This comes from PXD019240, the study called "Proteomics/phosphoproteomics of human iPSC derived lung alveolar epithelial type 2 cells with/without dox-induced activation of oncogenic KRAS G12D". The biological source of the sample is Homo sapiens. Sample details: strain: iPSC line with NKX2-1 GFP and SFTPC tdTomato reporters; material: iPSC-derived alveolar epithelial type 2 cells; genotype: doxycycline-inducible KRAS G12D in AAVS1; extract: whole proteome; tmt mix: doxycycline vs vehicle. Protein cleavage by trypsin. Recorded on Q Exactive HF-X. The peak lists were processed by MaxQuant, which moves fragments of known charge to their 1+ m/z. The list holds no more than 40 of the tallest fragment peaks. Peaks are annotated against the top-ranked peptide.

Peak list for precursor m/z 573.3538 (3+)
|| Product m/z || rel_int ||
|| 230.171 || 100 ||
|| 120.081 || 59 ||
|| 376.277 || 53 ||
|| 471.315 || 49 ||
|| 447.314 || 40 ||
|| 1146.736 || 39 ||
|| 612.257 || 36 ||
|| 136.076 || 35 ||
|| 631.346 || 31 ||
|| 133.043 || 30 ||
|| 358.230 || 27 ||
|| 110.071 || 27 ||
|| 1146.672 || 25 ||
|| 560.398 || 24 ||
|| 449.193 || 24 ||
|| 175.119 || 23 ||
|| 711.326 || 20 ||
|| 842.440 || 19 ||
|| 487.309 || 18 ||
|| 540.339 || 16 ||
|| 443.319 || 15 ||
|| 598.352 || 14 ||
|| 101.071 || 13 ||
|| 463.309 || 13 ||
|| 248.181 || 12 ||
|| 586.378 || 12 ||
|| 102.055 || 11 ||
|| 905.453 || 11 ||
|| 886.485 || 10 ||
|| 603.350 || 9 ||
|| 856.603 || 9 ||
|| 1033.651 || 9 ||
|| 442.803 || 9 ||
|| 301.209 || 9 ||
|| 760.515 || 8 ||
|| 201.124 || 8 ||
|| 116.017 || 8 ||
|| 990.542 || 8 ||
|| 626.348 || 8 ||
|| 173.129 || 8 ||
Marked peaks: 376.277 y1, 447.314 y2, 560.398 y3, 760.515 y5, 102.055 Imm-E, 230.171 tag ion
First choice: GDVEK[TMT6plex]VTSILAK[TMT6plex]
Probability: 0.70
Precursor neutral mass: 1717.040 Da